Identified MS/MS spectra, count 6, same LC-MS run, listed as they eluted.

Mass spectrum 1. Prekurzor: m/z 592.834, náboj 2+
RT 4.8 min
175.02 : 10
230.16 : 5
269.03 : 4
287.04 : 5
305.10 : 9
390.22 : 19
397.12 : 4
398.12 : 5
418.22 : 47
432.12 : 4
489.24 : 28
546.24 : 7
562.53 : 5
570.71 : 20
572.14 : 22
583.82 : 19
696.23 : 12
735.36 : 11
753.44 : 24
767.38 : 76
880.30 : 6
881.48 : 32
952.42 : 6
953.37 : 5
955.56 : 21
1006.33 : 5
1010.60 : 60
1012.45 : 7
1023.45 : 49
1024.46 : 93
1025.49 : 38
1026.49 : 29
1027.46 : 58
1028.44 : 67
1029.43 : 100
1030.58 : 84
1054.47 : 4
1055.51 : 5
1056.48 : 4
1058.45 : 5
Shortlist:
* [+304.2054]-IATYQER, probability 98%
Intensity explained: 34%
Annotated peaks: 175.02 is y1+, 287.04 is y2-NH3+, 390.22 is a1+, 418.22 is b1+, 432.12 is y3+, 489.24 is b2+, 583.82 is precursor-H2O++, 696.23 is y5+, 735.36 is b4-H2O+, 753.44 is b4+, 767.38 is y6+, 881.48 is b5+, 1010.60 is b6+

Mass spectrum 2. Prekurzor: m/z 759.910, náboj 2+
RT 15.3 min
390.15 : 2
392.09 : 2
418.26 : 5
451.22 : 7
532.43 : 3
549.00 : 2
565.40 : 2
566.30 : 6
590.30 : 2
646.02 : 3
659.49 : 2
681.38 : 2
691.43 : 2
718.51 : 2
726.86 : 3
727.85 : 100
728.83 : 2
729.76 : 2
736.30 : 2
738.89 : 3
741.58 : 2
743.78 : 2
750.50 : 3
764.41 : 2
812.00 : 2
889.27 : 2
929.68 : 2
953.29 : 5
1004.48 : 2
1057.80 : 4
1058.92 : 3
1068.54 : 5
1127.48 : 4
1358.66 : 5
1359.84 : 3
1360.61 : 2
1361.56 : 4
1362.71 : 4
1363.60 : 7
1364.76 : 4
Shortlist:
* [+304.2054]-SWLM[+15.9949]DDK[+304.2054], probability 90%
Intensity explained: 14% | Source protein: Eukaryotic translation initiation factor 3 subunit B (PRT1, P06103) | Location: 191-197 | Protein's organism: Saccharomyces cerevisiae
Annotated peaks: 451.22 is y1+, 566.30 is y2+, 681.38 is y3+, 691.43 is b3+, 953.29 is b5+, 1068.54 is b6+, 1127.48 is y6+

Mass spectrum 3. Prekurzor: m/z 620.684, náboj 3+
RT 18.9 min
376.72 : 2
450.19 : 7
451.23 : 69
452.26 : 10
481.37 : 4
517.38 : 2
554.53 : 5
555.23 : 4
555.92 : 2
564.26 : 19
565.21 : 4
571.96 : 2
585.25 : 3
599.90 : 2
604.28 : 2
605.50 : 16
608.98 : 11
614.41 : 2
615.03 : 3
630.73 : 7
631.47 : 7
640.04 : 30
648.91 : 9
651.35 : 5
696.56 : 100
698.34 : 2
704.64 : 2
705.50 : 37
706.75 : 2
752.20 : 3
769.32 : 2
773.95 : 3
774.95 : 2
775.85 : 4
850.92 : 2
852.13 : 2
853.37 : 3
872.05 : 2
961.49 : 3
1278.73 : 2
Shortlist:
* [+304.2054]-EINNGEFTSIK[+304.2054], probability 99%
Intensity explained: 79% | Source protein: Aspartyl aminopeptidase 4 (APE4, P38821) | Location: 208-218 | Protein's organism: Saccharomyces cerevisiae
Annotated peaks: 376.72 is y4++, 450.19 is y5++, 451.23 is y1+, 452.26 is y1+ 13C, 481.37 is b6++, 564.26 is y2+, 565.21 is y2+ 13C, 605.50 is b8++, 640.04 is b9-H2O++, 648.91 is b9++, 651.35 is y3+, 696.56 is b10-H2O++, 705.50 is b10++, 961.49 is b6+

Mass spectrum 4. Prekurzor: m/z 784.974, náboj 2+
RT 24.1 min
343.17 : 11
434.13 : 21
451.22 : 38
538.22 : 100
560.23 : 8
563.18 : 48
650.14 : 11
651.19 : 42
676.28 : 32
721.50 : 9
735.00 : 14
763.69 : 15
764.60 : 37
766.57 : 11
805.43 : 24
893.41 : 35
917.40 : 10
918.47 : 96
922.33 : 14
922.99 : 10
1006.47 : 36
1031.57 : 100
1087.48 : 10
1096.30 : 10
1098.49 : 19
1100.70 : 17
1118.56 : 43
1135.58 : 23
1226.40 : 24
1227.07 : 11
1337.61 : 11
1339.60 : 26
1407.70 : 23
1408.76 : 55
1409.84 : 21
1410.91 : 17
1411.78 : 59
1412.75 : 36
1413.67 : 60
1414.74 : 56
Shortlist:
* [+304.2054]-EELELISK[+304.2054], probability 99%
Intensity explained: 54% | Source protein: Ribosome biogenesis protein ERB1 (ERB1, Q04660) | Location: 219-226 | Protein's organism: Saccharomyces cerevisiae
Annotated peaks: 434.13 is b1+, 451.22 is y1+, 538.22 is y2+, 563.18 is b2+, 651.19 is y3+, 676.28 is b3+, 764.60 is y4+, 805.43 is b4+, 893.41 is y5+, 918.47 is b5+, 1006.47 is y6+, 1031.57 is b6+, 1118.56 is b7+, 1135.58 is y7+

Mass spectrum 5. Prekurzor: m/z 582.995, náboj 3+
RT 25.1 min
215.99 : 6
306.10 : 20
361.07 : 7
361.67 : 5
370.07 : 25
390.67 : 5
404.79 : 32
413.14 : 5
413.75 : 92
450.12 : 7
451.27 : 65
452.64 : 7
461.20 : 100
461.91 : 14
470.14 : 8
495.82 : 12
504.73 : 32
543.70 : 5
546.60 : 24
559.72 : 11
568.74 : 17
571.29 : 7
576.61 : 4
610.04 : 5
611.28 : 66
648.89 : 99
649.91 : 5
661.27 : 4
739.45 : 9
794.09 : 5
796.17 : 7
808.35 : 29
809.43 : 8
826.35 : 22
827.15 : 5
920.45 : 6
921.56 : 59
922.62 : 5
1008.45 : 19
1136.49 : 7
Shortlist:
* [+304.2054]-IENFISQC[+57.0215]K[+304.2054], probability 99%
Intensity explained: 86% | Source protein: ER-localized J domain-containing protein 5 (ERJ5, P43613) | Location: 161-169 | Protein's organism: Saccharomyces cerevisiae
Annotated peaks: 306.10 is y2++, 370.07 is y3++, 404.79 is b4++, 413.75 is y4++, 451.27 is y1+, 461.20 is b5++, 470.14 is y5++, 495.82 is b6-H2O++, 504.73 is b6++, 543.70 is y6++, 559.72 is b7-H2O++, 568.74 is b7++, 611.28 is y2+, 648.89 is b8++, 661.27 is b3+, 739.45 is y3+, 808.35 is b4+, 809.43 is b4+ 13C, 826.35 is y4+, 921.56 is b5+, 922.62 is b5+ 13C, 1008.45 is b6+, 1136.49 is b7+

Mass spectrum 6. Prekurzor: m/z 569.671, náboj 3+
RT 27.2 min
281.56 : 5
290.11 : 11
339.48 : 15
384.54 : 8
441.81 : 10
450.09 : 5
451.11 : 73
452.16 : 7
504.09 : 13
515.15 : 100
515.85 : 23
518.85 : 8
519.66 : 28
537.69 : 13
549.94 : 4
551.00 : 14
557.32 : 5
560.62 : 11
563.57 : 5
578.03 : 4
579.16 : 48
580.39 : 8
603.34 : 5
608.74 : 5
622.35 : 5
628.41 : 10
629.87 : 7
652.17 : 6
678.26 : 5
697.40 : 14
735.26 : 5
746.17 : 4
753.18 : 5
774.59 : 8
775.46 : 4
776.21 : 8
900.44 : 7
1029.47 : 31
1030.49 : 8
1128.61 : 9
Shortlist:
* [+304.2054]-LAYTFEVQK[+304.2054], probability 99%
Intensity explained: 62% | Source protein: YAP1-binding protein 1 (YBP1, P38315) | Location: 374-382 | Protein's organism: Saccharomyces cerevisiae
Annotated peaks: 290.11 is y2++, 441.81 is b5-H2O++, 451.11 is y1+, 452.16 is y1+ 13C, 515.15 is b6++, 519.66 is y6-H2O++ or y6-NH3++, 579.16 is y2+, 652.17 is b3+, 678.26 is y3+, 753.18 is b4+, 900.44 is b5+, 1029.47 is b6+, 1030.49 is b6+ 13C, 1128.61 is b7+

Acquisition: Sample species: Saccharomyces cerevisiae. Yeast digests labelled with TMTpro following the SL-TMT protocol; analysed on Orbitrap Fusion/Fusion Lumos by real-time search SPS-MS3 or high-resolution MS2. Protease: trypsin. Precursor fragmentation: CID. Fragment m/z values are accurate only to about 0.5.